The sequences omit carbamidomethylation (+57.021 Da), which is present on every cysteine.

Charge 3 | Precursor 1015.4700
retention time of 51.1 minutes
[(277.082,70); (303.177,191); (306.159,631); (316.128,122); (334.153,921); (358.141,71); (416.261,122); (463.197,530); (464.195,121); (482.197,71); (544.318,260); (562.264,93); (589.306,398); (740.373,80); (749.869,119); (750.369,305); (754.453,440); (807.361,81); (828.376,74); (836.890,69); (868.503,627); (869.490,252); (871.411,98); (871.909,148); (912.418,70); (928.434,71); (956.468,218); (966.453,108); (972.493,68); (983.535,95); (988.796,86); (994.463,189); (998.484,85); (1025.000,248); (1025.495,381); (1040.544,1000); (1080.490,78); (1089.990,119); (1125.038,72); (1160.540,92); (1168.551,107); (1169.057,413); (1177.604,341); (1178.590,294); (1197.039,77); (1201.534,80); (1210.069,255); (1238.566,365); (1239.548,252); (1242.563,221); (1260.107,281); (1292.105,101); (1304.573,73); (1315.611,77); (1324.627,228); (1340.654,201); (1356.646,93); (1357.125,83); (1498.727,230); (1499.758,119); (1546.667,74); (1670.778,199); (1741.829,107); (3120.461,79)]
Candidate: FWEVM[+15.9949]SAEHGIAGDGTYHGDNPLQLQR, probability 99%
Modified residues: oxidation on M5
Calculated mass: 3043.3883 Da
Precursor mass error: -0.0 ppm
Protein: Tubulin beta chain (Q5G928)
Species: Phaeodactylum tricornutum
Labelled peaks: y2 303.177; a2 306.159; int. WE 316.128; b2 334.153; y3 416.261; b3 463.197; y4 544.318; b4 562.264; y10++ 589.306; y13++ 749.869; y6 754.453; y7 868.503; y16++ 871.411; y16++ isotope 871.909; y18++ 956.468; y8 983.535; y19++ 1025.000; y19++ isotope 1025.495; y9 1040.544; y21++ 1125.038; y22++ 1168.551; y10 1177.604; y11 1340.654; y13 1498.727; b14 1546.667; y15 1670.778; y16 1741.829

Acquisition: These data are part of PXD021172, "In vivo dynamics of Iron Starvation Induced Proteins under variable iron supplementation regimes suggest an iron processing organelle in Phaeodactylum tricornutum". Derived from Phaeodactylum tricornutum. Experimental condition: material: cells. Protein digestion was performed with trypsin. Analysis was carried out on Q Exactive Plus.